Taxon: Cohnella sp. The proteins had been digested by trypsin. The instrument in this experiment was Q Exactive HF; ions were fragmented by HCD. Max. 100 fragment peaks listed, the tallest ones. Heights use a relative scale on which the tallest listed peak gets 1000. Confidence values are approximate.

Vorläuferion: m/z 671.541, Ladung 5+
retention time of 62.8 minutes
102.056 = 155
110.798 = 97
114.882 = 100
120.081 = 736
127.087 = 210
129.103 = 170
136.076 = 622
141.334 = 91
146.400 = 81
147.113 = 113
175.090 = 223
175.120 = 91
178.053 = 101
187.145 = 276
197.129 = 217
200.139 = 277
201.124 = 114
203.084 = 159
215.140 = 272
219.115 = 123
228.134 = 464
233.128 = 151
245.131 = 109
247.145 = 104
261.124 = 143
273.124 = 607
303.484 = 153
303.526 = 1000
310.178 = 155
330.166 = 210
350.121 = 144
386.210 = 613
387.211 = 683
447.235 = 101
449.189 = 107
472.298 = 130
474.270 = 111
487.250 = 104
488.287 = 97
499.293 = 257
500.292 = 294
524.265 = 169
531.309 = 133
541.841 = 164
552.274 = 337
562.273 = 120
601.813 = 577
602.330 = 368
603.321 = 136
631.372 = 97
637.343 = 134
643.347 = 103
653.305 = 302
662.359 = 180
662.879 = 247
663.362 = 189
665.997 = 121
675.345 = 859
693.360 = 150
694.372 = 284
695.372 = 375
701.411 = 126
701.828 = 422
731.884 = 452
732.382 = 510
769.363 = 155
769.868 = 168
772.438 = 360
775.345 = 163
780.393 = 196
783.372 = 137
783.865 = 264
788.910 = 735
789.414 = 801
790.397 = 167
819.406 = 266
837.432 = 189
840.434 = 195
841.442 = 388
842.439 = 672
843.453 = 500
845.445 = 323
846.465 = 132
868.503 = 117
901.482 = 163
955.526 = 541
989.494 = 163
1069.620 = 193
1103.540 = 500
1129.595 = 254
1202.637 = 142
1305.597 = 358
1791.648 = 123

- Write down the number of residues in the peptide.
  Residues: 28.

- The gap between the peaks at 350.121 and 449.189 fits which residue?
  The step is 99.068; valine (V) has residue mass 99.068 and matches it.

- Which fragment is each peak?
  147.113: y1, 310.178: y2, 447.235: y3, 819.406: y6, 989.494: y8, 1103.540: y9, 552.274: y9^2, 1202.637: y10, 601.813: y10^2, 675.345: y11^2, 731.884: y12^2, 788.910: y13^2, 845.445: y14^2, 203.084: b2, 350.121: b3, 449.189: b4, 562.273: b5, 1305.597: b11, 653.305: b11^2, 701.828: b12^2, 783.372: b13^2, 129.103: y1-H2O, 780.393: y13-NH3^2, 175.090: a2, 474.270: internal-NLFV, 488.287: internal-INLF, 102.056: imm(E), 120.081: imm(F), 136.076: imm(Y), 732.382: y12^2 isotope, 789.414: y13^2 isotope

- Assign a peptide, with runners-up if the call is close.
  AMM(ox)VLNYLHTDPYVINLFVNGIEDKHYK
How sure: very likely
Close rivals: nothing close

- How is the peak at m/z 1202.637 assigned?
  The ion y10 accounts for m/z 1202.637: the last 10 residues (VNGIEDKHYK), charge 1+.

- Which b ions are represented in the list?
  b2, b3, b4, b5, b11, b12 and b13.